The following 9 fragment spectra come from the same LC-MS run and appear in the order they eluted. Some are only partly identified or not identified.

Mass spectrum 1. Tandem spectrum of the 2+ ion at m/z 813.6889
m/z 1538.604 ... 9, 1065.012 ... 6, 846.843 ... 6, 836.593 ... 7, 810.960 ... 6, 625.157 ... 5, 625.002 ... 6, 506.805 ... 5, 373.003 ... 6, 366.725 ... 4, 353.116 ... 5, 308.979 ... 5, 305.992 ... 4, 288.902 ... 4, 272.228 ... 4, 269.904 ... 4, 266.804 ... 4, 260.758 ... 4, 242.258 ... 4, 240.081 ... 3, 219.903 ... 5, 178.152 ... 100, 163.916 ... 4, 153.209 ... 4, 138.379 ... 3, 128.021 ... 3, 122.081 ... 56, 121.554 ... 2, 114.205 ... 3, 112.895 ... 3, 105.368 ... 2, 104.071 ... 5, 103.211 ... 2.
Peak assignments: none
Candidates, best first: none found
Measured neutral mass: 1625.363 Da

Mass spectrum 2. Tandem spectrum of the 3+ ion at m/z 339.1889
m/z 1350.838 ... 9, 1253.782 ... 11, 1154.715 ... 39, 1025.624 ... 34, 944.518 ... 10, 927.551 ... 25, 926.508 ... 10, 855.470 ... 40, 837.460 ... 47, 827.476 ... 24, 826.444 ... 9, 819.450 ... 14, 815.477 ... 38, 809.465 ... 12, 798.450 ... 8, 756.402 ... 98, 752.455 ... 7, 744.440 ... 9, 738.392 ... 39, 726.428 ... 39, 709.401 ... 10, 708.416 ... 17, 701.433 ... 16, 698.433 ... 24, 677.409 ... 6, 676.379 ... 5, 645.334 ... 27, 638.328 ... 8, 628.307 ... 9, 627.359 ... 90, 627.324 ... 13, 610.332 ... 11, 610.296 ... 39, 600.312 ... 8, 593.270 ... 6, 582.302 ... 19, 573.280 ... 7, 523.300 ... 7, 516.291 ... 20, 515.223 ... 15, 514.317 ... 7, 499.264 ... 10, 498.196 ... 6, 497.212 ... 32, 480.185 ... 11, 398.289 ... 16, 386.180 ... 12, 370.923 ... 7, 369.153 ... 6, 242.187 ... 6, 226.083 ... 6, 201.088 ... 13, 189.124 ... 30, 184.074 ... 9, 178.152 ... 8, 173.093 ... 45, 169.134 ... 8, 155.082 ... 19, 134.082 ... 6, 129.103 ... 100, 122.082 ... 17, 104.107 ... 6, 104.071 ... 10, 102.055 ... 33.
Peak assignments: 189.124 [y2+ +VA], 701.433 [y6+], 815.477 [y7+ +N], 944.518 [y8+ +E], 201.088 [b2+ +AE], 926.508 [b8+], 798.450 [y7-NH3+], 173.093 [a2+], 102.055 [E immonium]
Candidates, best first:
1. AENDRLKVA [90%]
PTMs: none; Elemental formula: C42H74N14O15; Bond coverage: 5 of 8; Protein: Neuron navigator 1 (NAV1, Q8NEY1); Measured neutral mass: 1014.545 Da

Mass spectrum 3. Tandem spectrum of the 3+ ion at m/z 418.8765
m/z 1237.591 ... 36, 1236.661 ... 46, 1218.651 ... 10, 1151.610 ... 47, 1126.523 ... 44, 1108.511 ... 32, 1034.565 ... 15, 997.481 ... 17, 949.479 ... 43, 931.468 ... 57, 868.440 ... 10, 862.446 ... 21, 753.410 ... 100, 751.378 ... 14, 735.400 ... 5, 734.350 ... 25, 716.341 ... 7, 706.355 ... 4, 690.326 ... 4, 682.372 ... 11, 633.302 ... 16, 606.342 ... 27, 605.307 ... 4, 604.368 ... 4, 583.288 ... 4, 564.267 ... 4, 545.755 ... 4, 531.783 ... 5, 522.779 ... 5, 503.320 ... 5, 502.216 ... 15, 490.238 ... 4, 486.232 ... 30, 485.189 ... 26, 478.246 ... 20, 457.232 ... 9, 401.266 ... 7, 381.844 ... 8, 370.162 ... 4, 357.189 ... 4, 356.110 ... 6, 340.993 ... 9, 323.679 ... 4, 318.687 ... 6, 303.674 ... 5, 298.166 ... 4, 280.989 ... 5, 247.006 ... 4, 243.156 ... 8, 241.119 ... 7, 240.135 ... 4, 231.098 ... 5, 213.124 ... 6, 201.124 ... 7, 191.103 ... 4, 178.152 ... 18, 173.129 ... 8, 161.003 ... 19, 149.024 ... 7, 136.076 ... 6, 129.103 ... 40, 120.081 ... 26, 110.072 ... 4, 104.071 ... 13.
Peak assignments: 191.103 [y2+ +TA], 478.246 [y4+ +RM], 606.342 [y5+ +K], 303.674 [y5++], 753.410 [y6+ +F], 868.440 [y7+ +D], 997.481 [y8+ +E], 1126.523 [y9+ +E], 502.216 [b4+], 583.288 [b9++], 735.400 [y6-H2O+], 490.238 [y8-H2O++], 1108.511 [y9-H2O+], 240.135 [b2-H2O+], 241.119 [b2-NH3+], 370.162 [b3-NH3+], 485.189 [b4-NH3+], 120.081 [F immonium]
Candidates, best first:
1. KEEDFKRMTA [99%]
PTMs: none; Elemental formula: C53H87N15O18S; Bond coverage: 8 of 9; Protein: Carnitine O-palmitoyltransferase 1, liver isoform (CPT1A, P50416); Measured neutral mass: 1253.608 Da

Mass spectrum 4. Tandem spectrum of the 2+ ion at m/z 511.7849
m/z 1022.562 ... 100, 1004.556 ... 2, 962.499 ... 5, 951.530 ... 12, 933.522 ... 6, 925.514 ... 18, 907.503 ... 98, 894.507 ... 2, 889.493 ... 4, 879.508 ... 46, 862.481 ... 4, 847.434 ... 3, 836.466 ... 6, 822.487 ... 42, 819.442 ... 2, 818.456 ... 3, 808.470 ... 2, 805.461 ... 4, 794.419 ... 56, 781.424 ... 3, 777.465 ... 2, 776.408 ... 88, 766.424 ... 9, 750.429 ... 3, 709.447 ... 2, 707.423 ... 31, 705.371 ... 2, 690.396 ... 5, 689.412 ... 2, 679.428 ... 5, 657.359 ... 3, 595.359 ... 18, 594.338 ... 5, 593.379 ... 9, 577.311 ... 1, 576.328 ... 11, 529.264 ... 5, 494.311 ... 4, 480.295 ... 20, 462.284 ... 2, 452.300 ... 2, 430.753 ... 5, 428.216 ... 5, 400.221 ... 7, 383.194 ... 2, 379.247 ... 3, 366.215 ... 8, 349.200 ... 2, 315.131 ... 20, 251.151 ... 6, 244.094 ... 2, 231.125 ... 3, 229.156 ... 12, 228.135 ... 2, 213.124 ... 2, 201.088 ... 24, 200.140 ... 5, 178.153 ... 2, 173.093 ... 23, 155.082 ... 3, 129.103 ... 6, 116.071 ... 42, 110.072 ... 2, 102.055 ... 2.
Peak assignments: 116.071 [y1+ +P], 229.156 [y2+ +L], 366.215 [y3+ +H], 494.311 [y4+ +K], 595.359 [y5+ +T], 822.487 [y7+ +NI], 951.530 [y8+ +E], 201.088 [b2+ +AE], 315.131 [b3+ +N], 428.216 [b4+ +I], 529.264 [b5+ +T], 657.359 [b6+ +K], 794.419 [b7+ +H], 907.503 [b8+ +L], 805.461 [y7-NH3+], 933.522 [y8-H2O+], 776.408 [b7-H2O+], 889.493 [b8-H2O+], 173.093 [a2+], 400.221 [a4+], 766.424 [a7+], 879.508 [a8+], 1022.562 [p+], 200.140 [internal NI-CO], 228.135 [internal NI], 244.094 [internal EN], 251.151 [internal HL], 379.247 [internal KHL], 480.295 [internal ITKH], 102.055 [E immonium], 110.072 [H immonium]
Candidates, best first:
1. AENITKHLP [99%]
PTMs: none; Elemental formula: C45H75N13O14; Bond coverage: 8 of 8; Protein: Arginine--tRNA ligase, cytoplasmic (RARS1, P54136); Measured neutral mass: 1021.555 Da

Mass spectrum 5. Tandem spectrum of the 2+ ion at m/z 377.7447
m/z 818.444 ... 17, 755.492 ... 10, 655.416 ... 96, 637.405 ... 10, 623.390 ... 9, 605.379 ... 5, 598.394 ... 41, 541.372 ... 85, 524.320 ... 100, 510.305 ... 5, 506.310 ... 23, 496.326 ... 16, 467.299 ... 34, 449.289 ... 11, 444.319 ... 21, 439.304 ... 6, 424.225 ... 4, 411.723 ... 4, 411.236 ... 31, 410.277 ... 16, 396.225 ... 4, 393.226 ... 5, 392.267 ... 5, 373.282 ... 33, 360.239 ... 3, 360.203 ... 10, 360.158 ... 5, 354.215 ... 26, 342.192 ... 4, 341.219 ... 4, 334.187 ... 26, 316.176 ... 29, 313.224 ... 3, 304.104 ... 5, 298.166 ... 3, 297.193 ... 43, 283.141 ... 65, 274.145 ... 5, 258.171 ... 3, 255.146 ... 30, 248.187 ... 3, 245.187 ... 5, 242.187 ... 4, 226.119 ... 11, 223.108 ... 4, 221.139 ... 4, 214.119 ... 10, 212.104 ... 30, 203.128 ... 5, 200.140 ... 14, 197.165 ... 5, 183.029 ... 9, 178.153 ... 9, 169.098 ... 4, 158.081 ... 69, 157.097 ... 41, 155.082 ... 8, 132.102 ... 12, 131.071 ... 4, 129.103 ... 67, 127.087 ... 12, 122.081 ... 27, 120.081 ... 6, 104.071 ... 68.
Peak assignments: 132.102 [y1+ +L], 245.187 [y2+ +L], 373.282 [y3+ +K], 444.319 [y4+ +A], 541.372 [y5+ +P], 598.394 [y6+ +G], 655.416 [y7+ +G], 157.097 [b2+ +VG], 214.119 [b3+ +G], 510.305 [b6+ +PAK], 623.390 [b7+ +L], 605.379 [b7-H2O+], 129.103 [a2+], 212.104 [internal GGP], 226.119 [internal GPA], 283.141 [internal GGPA], 297.193 [internal PAK], 313.224 [internal AKL], 354.215 [internal GPAK], 410.277 [internal PAKL]
Candidates, best first:
1. VGGPAKLL [99%]
PTMs: none; Elemental formula: C35H63N9O9; Bond coverage: 7 of 7; Protein: Mediator of DNA damage checkpoint protein 1 (MDC1, Q14676); Measured neutral mass: 753.475 Da

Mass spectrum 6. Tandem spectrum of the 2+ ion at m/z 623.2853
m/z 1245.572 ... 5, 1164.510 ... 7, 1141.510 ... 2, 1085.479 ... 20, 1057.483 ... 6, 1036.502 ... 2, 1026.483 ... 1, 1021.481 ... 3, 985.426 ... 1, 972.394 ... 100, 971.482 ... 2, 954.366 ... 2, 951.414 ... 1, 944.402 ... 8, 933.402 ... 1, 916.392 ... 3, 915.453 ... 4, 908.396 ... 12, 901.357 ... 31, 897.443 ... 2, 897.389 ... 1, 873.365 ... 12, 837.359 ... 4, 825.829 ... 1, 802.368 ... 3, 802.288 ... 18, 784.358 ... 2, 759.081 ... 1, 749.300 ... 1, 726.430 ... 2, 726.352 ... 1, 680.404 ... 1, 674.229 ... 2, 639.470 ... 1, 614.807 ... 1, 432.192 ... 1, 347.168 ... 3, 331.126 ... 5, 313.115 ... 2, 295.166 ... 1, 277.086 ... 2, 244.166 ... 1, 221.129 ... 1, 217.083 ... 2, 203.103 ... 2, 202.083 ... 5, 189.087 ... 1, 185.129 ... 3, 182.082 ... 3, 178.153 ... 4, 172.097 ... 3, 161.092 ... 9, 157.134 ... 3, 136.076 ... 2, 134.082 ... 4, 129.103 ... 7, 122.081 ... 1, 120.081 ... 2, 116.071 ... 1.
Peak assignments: 161.092 [y2+ +AA], 277.086 [b2+ +M(ox)E], 674.229 [b5+ +EMH], 802.288 [b6+ +Q], 901.357 [b7+ +V], 972.394 [b8+ +A], 1085.479 [b9+ +I], 837.359 [b7-CH4SO+], 908.396 [b8-CH4SO+], 1021.481 [b9-CH4SO+], 873.365 [a7+], 944.402 [a8+], 1057.483 [a9+], 1245.572 [p+], 157.134 [internal AI-CO], 185.129 [internal AI]
Candidates, best first:
1. M(ox)EEMHQVAIAA [90%]
2. MEEM(ox)HQVAIAA [10%]
Same sequence; the site is what is uncertain.
PTMs: oxidation on M1; Elemental formula: C51H84N14O18S2; Bond coverage: 6 of 10; Protein: Nuclear pore complex protein Nup85 (NUP85, Q9BW27); Measured neutral mass: 1244.556 Da

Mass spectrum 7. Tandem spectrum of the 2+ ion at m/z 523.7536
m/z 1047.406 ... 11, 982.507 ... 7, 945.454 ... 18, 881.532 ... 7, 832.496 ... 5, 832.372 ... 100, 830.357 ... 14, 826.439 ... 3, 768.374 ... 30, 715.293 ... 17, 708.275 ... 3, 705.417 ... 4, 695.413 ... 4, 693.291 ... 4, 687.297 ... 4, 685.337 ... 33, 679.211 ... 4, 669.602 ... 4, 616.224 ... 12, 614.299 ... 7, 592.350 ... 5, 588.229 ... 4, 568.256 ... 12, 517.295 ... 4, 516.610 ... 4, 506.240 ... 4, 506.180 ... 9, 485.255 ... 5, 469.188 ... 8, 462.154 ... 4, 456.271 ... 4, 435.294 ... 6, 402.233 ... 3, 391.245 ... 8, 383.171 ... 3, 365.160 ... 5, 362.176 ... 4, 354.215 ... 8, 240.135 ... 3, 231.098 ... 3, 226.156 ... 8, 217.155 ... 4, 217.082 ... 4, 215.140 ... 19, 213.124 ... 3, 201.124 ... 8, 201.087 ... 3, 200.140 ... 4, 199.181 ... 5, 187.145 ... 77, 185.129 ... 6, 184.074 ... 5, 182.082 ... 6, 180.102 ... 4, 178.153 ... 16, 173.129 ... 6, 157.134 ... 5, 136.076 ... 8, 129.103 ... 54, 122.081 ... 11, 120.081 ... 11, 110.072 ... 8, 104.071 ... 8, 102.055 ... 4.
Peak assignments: 217.155 [y2+ +VV], 354.215 [y3+ +H], 485.255 [y4+ +M], 614.299 [y5+ +E], 685.337 [y6+ +A], 832.372 [y7+ +M(ox)], 945.454 [y8+ +L], 215.140 [b2+ +TL], 362.176 [b3+ +M(ox)], 693.291 [b6+ +AEM], 830.357 [b7+ +H], 768.374 [y7-CH4SO+], 187.145 [a2+], 201.087 [internal AE], 469.188 [internal AEMH], 102.055 [E immonium], 110.072 [H immonium]
Candidates, best first:
1. TLM(ox)AEMHVV [99%]
PTMs: oxidation on M3; Elemental formula: C44H75N11O14S2; Bond coverage: 7 of 8; Protein: Nucleosome-remodeling factor subunit BPTF (BPTF, Q12830); Measured neutral mass: 1045.493 Da

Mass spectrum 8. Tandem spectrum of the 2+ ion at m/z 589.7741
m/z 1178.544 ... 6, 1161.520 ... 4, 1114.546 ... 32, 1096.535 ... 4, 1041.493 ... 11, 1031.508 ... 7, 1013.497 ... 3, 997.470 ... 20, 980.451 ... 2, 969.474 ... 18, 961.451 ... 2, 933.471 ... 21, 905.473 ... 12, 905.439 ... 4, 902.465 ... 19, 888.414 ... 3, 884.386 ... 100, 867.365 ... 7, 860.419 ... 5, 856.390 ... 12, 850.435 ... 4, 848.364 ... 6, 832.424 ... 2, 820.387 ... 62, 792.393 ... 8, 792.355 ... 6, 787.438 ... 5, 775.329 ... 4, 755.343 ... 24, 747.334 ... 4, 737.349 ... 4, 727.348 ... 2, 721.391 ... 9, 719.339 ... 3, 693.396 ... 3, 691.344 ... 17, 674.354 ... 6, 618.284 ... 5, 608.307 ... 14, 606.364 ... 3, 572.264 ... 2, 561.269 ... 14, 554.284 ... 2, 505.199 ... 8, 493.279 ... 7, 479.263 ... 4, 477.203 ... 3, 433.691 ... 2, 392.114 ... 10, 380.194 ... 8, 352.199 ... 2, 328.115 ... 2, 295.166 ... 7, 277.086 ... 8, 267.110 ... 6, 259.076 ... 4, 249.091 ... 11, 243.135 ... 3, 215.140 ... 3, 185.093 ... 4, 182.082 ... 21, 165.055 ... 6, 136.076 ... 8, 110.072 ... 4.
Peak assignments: 182.082 [y1+ +Y], 295.166 [y2+ +I], 561.269 [y4+ +HE], 674.354 [y5+ +I], 787.438 [y6+ +L], 902.465 [y7+ +D], 1031.508 [y8+ +E], 277.086 [b2+ +M(ox)E], 392.114 [b3+ +D], 505.199 [b4+ +L], 618.284 [b5+ +I], 755.343 [b6+ +H], 884.386 [b7+ +E], 997.470 [b8+ +I], 1013.497 [y8-H2O+], 259.076 [b2-H2O+], 328.115 [b3-CH4SO+], 554.284 [b5-CH4SO+], 691.344 [b6-CH4SO+], 820.387 [b7-CH4SO+], 433.691 [b7-H2O++], 933.471 [b8-CH4SO+], 249.091 [a2+], 477.203 [a4+], 727.348 [a6+], 856.390 [a7+], 969.474 [a8+], 1178.544 [p+], 215.140 [internal EI-CO], 243.135 [internal EI], 267.110 [internal HE], 380.194 [internal IHE], 479.263 [internal DLIH], 493.279 [internal LIHE], 110.072 [H immonium], 136.076 [Y immonium]
Candidates, best first:
1. M(ox)EDLIHEIY [99%]
PTMs: oxidation on M1; Elemental formula: C52H79N11O18S; Bond coverage: 8 of 8; Protein: Large ribosomal subunit protein uL30 (RPL7, P18124); Measured neutral mass: 1177.534 Da

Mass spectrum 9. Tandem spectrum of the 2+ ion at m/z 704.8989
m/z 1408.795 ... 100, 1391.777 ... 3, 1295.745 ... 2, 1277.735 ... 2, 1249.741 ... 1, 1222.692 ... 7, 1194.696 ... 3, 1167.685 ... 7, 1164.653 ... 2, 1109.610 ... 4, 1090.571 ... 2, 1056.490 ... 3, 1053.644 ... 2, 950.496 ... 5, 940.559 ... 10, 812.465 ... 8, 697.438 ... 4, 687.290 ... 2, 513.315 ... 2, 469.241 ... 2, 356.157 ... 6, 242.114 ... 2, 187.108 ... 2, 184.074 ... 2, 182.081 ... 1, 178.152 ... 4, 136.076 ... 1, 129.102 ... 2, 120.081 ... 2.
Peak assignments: 187.108 [y2+ +PA], 513.315 [y5+ +GRL], 697.438 [y7+ +LA], 812.465 [y8+ +D], 940.559 [y9+ +K], 1053.644 [y10+ +L], 1167.685 [y11+ +N], 1295.745 [y12+ +Q], 242.114 [b2+ +(ac)-AQ], 356.157 [b3+ +N], 469.241 [b4+ +L], 1109.610 [b10+], 1222.692 [b11+ +L], 1277.735 [y12-H2O+], 1194.696 [a11+], 1408.795 [p+]
Candidates, best first:
1. (ac)-AQNLKDLAGRLPA [99%]
PTMs: acetylation on the N-terminus; Elemental formula: C61H105N19O19; Bond coverage: 9 of 12; Protein: Prohibitin-2 (PHB2, Q99623); Measured neutral mass: 1407.783 Da

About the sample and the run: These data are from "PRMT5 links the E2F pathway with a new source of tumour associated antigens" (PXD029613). Material from Homo sapiens was analysed. The experiment did not involve protease digestion of the sample. Instrument of acquisition: Orbitrap Fusion Lumos.